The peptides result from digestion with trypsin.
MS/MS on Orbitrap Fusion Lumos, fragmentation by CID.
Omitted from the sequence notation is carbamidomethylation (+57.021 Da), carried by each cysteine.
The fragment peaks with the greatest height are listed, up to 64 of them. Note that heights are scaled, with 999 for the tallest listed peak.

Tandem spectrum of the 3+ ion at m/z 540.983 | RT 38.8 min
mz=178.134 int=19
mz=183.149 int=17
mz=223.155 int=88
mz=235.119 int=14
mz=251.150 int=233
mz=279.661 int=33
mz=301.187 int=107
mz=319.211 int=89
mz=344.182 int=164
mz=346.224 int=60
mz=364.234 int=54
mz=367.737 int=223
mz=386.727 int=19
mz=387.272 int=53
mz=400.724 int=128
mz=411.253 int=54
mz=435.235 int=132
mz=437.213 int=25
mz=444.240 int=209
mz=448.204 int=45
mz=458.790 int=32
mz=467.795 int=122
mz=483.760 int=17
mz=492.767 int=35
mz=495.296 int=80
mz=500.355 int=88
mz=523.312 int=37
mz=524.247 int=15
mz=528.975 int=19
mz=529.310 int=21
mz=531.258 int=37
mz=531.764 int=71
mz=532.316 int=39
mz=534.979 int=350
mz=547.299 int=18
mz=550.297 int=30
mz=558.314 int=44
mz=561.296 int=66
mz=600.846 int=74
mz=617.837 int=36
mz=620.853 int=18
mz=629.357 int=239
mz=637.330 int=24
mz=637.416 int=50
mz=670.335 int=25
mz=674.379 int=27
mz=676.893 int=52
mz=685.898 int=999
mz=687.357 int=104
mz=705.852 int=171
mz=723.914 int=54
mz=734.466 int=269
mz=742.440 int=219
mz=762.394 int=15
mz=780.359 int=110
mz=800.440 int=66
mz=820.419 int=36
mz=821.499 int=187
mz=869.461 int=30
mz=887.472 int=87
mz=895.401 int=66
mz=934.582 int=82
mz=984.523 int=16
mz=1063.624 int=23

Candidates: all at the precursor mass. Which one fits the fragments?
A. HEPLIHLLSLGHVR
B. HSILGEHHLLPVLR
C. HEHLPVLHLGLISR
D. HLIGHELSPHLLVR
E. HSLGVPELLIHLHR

It is D, HLIGHELSPHLLVR.

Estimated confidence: 99%
Fragment matches:
mz,ion
387.272,y3
500.355,y4
637.416,y5
319.211,y5++
734.466,y6
367.737,y6++
821.499,y7
411.253,y7++
934.582,y8
467.795,y8++
1063.624,y9
532.316,y9++
600.846,y10++
629.357,y11++
685.898,y12++
742.440,y13++
495.296,y13+++
251.150,b2
364.234,b3
558.314,b5
279.661,b5++
687.357,b6
344.182,b6++
800.440,b7
400.724,b7++
887.472,b8
444.240,b8++
984.523,b9
492.767,b9++
561.296,b10++
617.837,b11++
674.379,b12++
723.914,b13++
458.790,y8-H2O++
523.312,y9-H2O++
676.893,y12-H2O++
346.224,b3-H2O
869.461,b8-H2O
435.235,b8-H2O++
483.760,b9-H2O++
223.155,a2
534.979,precursor-H2O+++
235.119,internal PH
437.213,internal IGHE